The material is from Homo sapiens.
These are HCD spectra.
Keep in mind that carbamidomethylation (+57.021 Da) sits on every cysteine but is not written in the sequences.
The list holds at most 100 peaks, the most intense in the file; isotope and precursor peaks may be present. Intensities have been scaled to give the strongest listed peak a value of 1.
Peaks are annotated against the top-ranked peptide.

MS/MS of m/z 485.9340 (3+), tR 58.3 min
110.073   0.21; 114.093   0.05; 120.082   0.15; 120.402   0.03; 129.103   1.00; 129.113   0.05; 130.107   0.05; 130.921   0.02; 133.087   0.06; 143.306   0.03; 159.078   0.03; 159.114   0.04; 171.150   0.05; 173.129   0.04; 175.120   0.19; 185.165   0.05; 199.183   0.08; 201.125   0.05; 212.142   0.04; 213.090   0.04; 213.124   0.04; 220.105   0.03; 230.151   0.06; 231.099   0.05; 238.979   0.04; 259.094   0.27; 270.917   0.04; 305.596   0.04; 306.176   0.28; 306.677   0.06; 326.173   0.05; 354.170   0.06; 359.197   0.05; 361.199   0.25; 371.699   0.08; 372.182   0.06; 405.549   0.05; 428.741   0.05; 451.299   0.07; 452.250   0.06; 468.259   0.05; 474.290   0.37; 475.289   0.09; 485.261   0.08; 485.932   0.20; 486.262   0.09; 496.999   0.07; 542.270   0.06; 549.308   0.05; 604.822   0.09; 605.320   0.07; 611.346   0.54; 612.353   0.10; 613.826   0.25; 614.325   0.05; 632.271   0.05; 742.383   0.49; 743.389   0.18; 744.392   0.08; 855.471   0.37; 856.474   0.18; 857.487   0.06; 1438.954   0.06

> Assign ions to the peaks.
175.12 y1 +R
361.20 y2 +W
474.29 y3 +L
611.35 y4 +H
306.18 y4^2
742.38 y5 +M
371.70 y5^2
855.47 y6 +L
549.31 y8^2 +EI
613.83 y9^2 +E
452.25 y10^3 +K
230.15 b2 +TK
359.20 b3 +E
604.82 y9-H2O^2
212.14 b2-H2O
213.12 b2-NH3
485.93 parent^3
231.10 EE-CO internal
259.09 EE internal
354.17 EEI-H2O internal
372.18 EEI internal
485.26 EEIL internal
110.07 imm. H
306.68 y4^2 M+1
475.29 y3 M+1
486.26 parent^3 M+1
605.32 y9-H2O^2 M+1
612.35 y4 M+1
614.33 y9^2 M+1
743.39 y5 M+1
744.39 y5 M+2
856.47 y6 M+1

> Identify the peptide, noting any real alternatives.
{"TKEEILMHLWR": "98%"}